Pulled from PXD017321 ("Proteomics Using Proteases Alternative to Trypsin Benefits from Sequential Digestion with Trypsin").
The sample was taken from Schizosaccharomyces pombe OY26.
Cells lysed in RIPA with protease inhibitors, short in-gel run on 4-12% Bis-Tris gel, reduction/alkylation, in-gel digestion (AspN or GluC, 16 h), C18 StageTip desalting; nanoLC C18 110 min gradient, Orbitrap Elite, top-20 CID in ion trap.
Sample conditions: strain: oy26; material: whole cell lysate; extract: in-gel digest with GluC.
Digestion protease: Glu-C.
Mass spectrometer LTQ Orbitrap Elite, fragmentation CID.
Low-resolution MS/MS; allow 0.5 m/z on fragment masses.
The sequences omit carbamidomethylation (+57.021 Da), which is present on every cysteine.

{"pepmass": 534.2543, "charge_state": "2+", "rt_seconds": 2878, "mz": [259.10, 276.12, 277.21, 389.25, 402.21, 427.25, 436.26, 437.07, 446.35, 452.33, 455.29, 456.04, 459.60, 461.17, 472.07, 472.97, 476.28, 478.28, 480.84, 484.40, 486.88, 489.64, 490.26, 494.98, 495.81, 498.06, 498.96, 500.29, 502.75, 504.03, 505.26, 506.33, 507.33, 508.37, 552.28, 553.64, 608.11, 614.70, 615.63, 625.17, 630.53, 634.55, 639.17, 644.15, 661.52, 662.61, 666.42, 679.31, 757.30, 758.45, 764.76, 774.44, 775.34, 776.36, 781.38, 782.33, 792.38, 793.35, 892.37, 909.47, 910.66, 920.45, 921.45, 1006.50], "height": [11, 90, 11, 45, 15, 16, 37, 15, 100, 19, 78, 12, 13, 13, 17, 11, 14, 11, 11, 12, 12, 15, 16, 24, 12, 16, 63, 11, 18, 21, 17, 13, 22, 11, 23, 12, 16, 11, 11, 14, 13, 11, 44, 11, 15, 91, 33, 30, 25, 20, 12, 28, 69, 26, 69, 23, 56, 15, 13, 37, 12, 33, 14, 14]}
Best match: ASQDNYLKE, high, 99%
Precursor mass error: +0.9 ppm; Intensity explained: 47%; Backbone bonds with an ion: 8 of 8; Taxon: Schizosaccharomyces pombe; Observed mass: 1066.494 Da; Order not fixed by the main ion series: none
Matched peaks:
276.12: y_2+
455.29: y_7++
775.34: b_7-NH3+
781.38: y_6+
498.96: y_8++
792.38: b_7+
389.25: y_3+
909.47: y_7+
666.42: y_5+
920.45: b_8+
679.31: b_6+
774.44: b_7-H2O+
776.36: b_7-NH3+ isotope
552.28: y_4+
782.33: y_6+ isotope
402.21: b_4+
793.35: b_7+ isotope
921.45: b_8+ isotope
910.66: y_7+ isotope
259.10: a_3+ or y_2-NH3+